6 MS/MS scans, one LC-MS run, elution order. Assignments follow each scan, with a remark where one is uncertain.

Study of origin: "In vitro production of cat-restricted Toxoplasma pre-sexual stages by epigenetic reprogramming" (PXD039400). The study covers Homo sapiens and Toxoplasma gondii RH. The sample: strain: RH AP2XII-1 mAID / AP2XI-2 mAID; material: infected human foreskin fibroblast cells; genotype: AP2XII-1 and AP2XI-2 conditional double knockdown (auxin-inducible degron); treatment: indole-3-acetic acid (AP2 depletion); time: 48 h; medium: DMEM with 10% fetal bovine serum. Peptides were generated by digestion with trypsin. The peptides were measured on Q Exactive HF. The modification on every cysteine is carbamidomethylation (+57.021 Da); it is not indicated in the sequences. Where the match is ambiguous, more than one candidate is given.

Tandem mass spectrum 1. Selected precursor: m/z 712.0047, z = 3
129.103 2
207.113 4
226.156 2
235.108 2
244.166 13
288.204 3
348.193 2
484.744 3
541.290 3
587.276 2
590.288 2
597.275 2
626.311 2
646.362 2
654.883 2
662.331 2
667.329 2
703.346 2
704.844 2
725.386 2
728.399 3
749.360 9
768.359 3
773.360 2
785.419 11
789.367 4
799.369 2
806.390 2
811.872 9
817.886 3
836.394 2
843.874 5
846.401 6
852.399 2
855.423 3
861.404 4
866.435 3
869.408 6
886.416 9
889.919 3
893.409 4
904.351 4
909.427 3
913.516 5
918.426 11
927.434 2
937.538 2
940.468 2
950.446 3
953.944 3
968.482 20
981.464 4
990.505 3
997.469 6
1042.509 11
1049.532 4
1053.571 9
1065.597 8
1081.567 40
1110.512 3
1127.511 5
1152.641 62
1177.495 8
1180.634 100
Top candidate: SFLVSSDM(+15.99)AHGVHPNYAER with an M+1 precursor
Est. probability: 75%
Measured neutral mass: 2132.992 Da (M+1 peak)
Peak identities:
  207.113 a2
  235.108 b2
  348.193 b3
  590.288 y10²⁺
  749.360 y6
  789.367 b15-H2O²⁺
  811.872 y15-CH4SO²⁺
  843.874 y15²⁺
  861.404 y16-CH4SO²⁺
  886.416 y7
  893.409 y16²⁺
  1042.509 y9

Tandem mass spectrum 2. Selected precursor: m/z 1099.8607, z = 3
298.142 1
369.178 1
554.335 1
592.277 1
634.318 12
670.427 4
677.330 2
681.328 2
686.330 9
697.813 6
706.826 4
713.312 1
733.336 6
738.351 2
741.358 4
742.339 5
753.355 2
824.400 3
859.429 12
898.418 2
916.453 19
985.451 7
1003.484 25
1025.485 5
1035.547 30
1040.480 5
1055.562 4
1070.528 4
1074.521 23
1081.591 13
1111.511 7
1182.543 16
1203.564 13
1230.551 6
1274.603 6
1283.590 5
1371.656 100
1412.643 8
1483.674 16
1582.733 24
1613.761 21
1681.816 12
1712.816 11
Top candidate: ATEAESAAATHAATEAVVGGQPAEASGPQPTSSSR with an M+3 precursor
Est. probability: 99%
Chemical formula: C134H216N42O55
Monoisotopic mass: 3293.5396 Da
Backbone bonds with an ion: 15 of 34
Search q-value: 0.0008
Measured neutral mass: 3296.560 Da (M+3 peak)
Peak identities:
  298.142 int PAE
  369.178 int PAEA
  634.318 y6
  677.330 y14-H2O²⁺
  686.330 y14²⁺
  697.813 b15-H2O²⁺
  706.826 b15²⁺
  713.312 b8-H2O
  733.336 b16-H2O²⁺
  741.358 y15-H2O²⁺
  742.339 b16²⁺
  859.429 y8
  916.453 y9
  1003.484 y10
  1074.521 y11
  1111.511 b12
  1182.543 b13
  1203.564 y12
  1274.603 y13
  1283.590 b14
  1371.656 y14
  1412.643 b15
  1483.674 b16
  1582.733 b17
  1613.761 y17
  1681.816 b18
  1712.816 y18

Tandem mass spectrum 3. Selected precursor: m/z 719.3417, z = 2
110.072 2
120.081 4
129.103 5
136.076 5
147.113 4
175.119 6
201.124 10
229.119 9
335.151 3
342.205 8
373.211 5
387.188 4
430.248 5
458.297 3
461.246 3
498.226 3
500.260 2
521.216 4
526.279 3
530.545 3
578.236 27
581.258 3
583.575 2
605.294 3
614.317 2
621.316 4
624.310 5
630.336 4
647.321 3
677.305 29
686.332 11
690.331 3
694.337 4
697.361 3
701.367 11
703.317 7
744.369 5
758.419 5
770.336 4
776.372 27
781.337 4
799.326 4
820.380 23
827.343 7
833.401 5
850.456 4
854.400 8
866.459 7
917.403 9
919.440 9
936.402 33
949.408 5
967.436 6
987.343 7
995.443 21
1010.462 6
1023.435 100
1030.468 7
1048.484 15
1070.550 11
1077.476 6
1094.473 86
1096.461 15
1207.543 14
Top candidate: DILASCVVGGECR with an M+2 precursor
Est. probability: 99%
Chemical formula: C57H98N18O21S2
Monoisotopic mass: 1434.6595 Da
Backbone bonds with an ion: 10 of 12
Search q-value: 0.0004
Measured neutral mass: 1436.669 Da (M+2 peak)
Peak identities:
  175.119 y1
  201.124 a2
  229.119 b2
  335.151 y2
  342.205 b3
  521.216 y4
  578.236 y5
  677.305 y6
  776.372 y7
  936.402 y8
  1023.435 y9
  1094.473 y10

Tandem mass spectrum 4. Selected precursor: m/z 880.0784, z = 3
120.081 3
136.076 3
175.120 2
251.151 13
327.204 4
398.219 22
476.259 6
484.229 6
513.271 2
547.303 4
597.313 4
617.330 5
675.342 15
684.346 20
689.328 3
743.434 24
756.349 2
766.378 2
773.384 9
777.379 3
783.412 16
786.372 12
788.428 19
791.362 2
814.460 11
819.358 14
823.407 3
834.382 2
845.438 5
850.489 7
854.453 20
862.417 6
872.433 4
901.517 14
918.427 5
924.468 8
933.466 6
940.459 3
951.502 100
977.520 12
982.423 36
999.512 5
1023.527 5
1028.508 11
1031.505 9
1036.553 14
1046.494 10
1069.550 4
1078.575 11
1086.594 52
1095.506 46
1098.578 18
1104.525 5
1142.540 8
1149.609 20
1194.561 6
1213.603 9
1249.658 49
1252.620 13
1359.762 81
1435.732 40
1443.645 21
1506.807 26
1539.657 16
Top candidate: KADM(+15.99)IEDYLVDDDFPAVSIHGDR with an M+1 precursor
Est. probability: 99%
Chemical formula: C114H173N29O41S
Monoisotopic mass: 2636.2064 Da
Backbone bonds with an ion: 13 of 22
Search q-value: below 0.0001
Measured neutral mass: 2637.213 Da (M+1 peak)
Peak identities:
  120.081 F immonium
  136.076 Y immonium
  175.120 y1
  476.259 y9²⁺
  484.229 y4
  597.313 y5
  684.346 y6
  783.412 y7
  791.362 a7
  819.358 b7
  854.453 y8
  918.427 b8-CH4SO
  951.502 y9
  982.423 b8
  1031.505 b9-CH4SO
  1095.506 b9
  1098.578 y10
  1213.603 y11
  1443.645 y13
  1539.657 b13

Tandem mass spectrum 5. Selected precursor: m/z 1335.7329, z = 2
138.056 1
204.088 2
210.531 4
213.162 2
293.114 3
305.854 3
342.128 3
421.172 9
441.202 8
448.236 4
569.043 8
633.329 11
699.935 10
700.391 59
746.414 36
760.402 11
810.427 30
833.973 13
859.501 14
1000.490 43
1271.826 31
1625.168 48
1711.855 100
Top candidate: LVYEQLLVTLQQQLGDQPDEVLK with an M+1 precursor
Est. probability: 90%
Chemical formula: C120H197N29O39
Monoisotopic mass: 2668.4323 Da
Backbone bonds with an ion: 6 of 22
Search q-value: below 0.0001
Measured neutral mass: 2669.451 Da (M+1 peak)
Peak identities:
  213.162 b2
  293.114 int YE
  421.172 int YEQ
  441.202 int PDEV
  633.329 b5
  700.391 y6
  746.414 b6
  859.501 b7
  1000.490 y9

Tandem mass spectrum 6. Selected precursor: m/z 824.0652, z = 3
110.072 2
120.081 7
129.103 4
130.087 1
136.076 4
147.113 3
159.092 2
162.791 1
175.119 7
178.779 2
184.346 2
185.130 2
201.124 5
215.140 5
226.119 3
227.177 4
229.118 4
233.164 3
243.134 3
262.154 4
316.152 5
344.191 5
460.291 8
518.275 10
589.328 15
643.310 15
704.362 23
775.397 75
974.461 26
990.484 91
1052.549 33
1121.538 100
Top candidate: LESAGWSSTISDLMNTADEVVSR with an M+2 precursor
Est. probability: 90%
Chemical formula: C103H166N28O40S
Monoisotopic mass: 2467.1537 Da
Backbone bonds with an ion: 9 of 22
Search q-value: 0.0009
Measured neutral mass: 2469.174 Da (M+2 peak)
Peak identities:
  159.092 W immonium
  175.119 y1
  201.124 int IS
  215.140 a2
  229.118 int DL
  243.134 b2
  262.154 y2
  316.152 int ISD
  344.191 y3-NH3
  460.291 y4
  589.328 y5
  704.362 y6
  775.397 y7
  990.484 y9
  1121.538 y10